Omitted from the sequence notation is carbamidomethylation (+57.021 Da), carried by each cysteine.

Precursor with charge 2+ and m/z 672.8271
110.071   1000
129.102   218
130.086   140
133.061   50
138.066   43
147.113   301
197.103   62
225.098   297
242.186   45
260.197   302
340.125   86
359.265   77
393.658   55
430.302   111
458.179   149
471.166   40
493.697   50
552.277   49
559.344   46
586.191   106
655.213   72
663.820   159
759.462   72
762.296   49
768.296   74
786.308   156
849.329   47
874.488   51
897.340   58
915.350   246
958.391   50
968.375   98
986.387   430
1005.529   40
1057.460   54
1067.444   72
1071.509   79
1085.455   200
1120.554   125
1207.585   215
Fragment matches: y1 (147.113) | y2 (260.197) | y3 (359.265) | y4 (430.302) | y5 (559.344) | y7 (759.462) | y8 (874.488) | y9 (1005.529) | y10 (1120.554) | y11 (1207.585) | b2 (225.098) | b3 (340.125) | b4 (471.166) | b5 (586.191) | b7 (786.308) | b7 2+ (393.658) | b8 (915.350) | b8 2+ (458.179) | b9 (986.387) | b9 2+ (493.697) | b10 (1085.455) | y1-H2O (129.102) | y1-NH3 (130.086) | y2-H2O (242.186) | b6-H2O (655.213) | b7-H2O (768.296) | b8-H2O (897.340) | b9-H2O (968.375) | b10-H2O (1067.444) | a2 (197.103) | a9 (958.391) | a10 (1057.460) | prec-H2O 2+ (663.820) | immonium H (110.071)
Peptide matches:
#1 HSDMDSLEAVLK, probability 99%
Elemental formula: C56H93N15O21S
Share of listed intensity explained: 94%
Cleavages seen: 10 of 11
Order taken from the database: S6-L7

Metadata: Protease: trypsin. Measured on Orbitrap Exploris 480 (HCD).